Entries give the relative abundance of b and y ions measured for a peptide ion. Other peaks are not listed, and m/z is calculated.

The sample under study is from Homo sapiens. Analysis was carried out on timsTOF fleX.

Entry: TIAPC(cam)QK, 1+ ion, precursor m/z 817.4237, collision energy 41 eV
m/z: 383.229; Int: 373 b4
m/z: 532.255; Int: 999 y4
m/z: 543.260; Int: 63 b5
m/z: 603.292; Int: 341 y5
m/z: 716.376; Int: 557 y6

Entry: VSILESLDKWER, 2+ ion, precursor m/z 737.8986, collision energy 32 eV
m/z: 300.192; Int: 921 b3
m/z: 413.276; Int: 640 b4
m/z: 490.241; Int: 475 y3
m/z: 542.318; Int: 834 b5
m/z: 618.336; Int: 446 y4
m/z: 733.363; Int: 194 y5
m/z: 846.447; Int: 524 y6
m/z: 857.461; Int: 194 b8
m/z: 933.479; Int: 999 y7
m/z: 1062.521; Int: 398 y8
m/z: 1175.605; Int: 504 y9

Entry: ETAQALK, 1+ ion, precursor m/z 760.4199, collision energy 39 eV
m/z: 260.197; Int: 999 y2
m/z: 430.193; Int: 605 b4
m/z: 459.293; Int: 414 y4
m/z: 501.230; Int: 818 b5
m/z: 614.314; Int: 484 b6
m/z: 631.377; Int: 616 y6

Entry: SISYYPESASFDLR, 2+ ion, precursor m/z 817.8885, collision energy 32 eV
m/z: 288.155; Int: 218 b3
m/z: 288.203; Int: 146 y2
m/z: 451.219; Int: 297 b4
m/z: 550.298; Int: 218 y4
m/z: 614.282; Int: 742 b5
m/z: 637.330; Int: 116 y5
m/z: 708.367; Int: 183 y6
m/z: 711.335; Int: 277 b6
m/z: 795.400; Int: 262 y7
m/z: 840.377; Int: 210 b7
m/z: 924.442; Int: 121 y8
m/z: 927.409; Int: 22 b8
m/z: 998.447; Int: 114 b9
m/z: 1021.495; Int: 999 y9
m/z: 1085.479; Int: 153 b10
m/z: 1184.558; Int: 200 y10
m/z: 1232.547; Int: 126 b11
m/z: 1347.574; Int: 89 b12
m/z: 1434.654; Int: 116 y12
m/z: 1460.658; Int: 25 b13

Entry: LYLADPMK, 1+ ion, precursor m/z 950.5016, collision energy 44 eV
m/z: 375.206; Int: 999 y3
m/z: 390.239; Int: 496 b3
m/z: 490.233; Int: 433 y4
m/z: 561.270; Int: 622 y5
m/z: 576.303; Int: 545 b5
m/z: 673.356; Int: 482 b6
m/z: 674.354; Int: 238 y6
m/z: 837.417; Int: 280 y7

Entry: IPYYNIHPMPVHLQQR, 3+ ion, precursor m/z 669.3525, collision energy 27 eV
m/z: 374.207; Int: 443 b3
m/z: 439.254; Int: 540 y7++
m/z: 544.320; Int: 411 y4
m/z: 553.300; Int: 999 y9++
m/z: 565.279; Int: 765 b9++
m/z: 621.830; Int: 798 y10++
m/z: 651.314; Int: 435 b5
m/z: 681.379; Int: 354 y5
m/z: 735.393; Int: 314 y12++
m/z: 764.398; Int: 266 b6
m/z: 788.411; Int: 387 b13++
m/z: 816.925; Int: 572 y13++
m/z: 877.500; Int: 483 y7
m/z: 898.457; Int: 540 y14++
m/z: 901.457; Int: 628 b7
m/z: 946.983; Int: 451 y15++
m/z: 1105.594; Int: 201 y9
m/z: 1129.550; Int: 435 b9

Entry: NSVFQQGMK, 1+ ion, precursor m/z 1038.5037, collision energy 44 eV
m/z: 463.233; Int: 394 y4
m/z: 576.278; Int: 999 b5
m/z: 591.292; Int: 442 y5
m/z: 738.360; Int: 61 y6
m/z: 837.429; Int: 353 y7
m/z: 924.461; Int: 68 y8

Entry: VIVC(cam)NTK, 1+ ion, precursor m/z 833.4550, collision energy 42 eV
m/z: 213.160; Int: 425 b2
m/z: 362.203; Int: 495 y3
m/z: 522.234; Int: 831 y4
m/z: 586.302; Int: 999 b5
m/z: 621.302; Int: 801 y5
m/z: 687.349; Int: 643 b6
m/z: 734.387; Int: 722 y6

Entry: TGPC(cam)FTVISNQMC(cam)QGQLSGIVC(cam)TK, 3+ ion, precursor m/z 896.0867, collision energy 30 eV
m/z: 408.191; Int: 619 y3
m/z: 507.260; Int: 523 y4
m/z: 531.784; Int: 347 y10++
m/z: 563.228; Int: 245 b5
m/z: 595.814; Int: 421 y11++
m/z: 620.344; Int: 217 y5
m/z: 664.276; Int: 156 b6
m/z: 675.829; Int: 734 y12++
m/z: 677.365; Int: 340 y6
m/z: 741.349; Int: 387 y13++
m/z: 763.344; Int: 367 b7
m/z: 764.397; Int: 999 y7
m/z: 805.378; Int: 340 y14++
m/z: 862.400; Int: 415 y15++
m/z: 876.428; Int: 605 b8
m/z: 877.481; Int: 360 y8
m/z: 905.916; Int: 306 y16++
m/z: 962.458; Int: 571 y17++
m/z: 963.460; Int: 177 b9
m/z: 1005.540; Int: 353 y9
m/z: 1062.516; Int: 367 y19++
m/z: 1062.561; Int: 387 y10
m/z: 1077.503; Int: 68 b10
m/z: 1190.620; Int: 462 y11
m/z: 1205.562; Int: 231 b11

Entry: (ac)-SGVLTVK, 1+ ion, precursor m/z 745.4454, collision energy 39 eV
m/z: 286.140; Int: 605 b3
m/z: 347.229; Int: 885 y3
m/z: 399.224; Int: 999 b4
m/z: 460.313; Int: 263 y4
m/z: 559.381; Int: 403 y5
m/z: 599.340; Int: 552 b6

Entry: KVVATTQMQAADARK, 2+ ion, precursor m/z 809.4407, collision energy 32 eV
m/z: 374.251; Int: 999 y3
m/z: 398.276; Int: 86 b4
m/z: 600.372; Int: 855 b6
m/z: 728.430; Int: 192 b7
m/z: 759.411; Int: 596 y7
m/z: 890.451; Int: 586 y8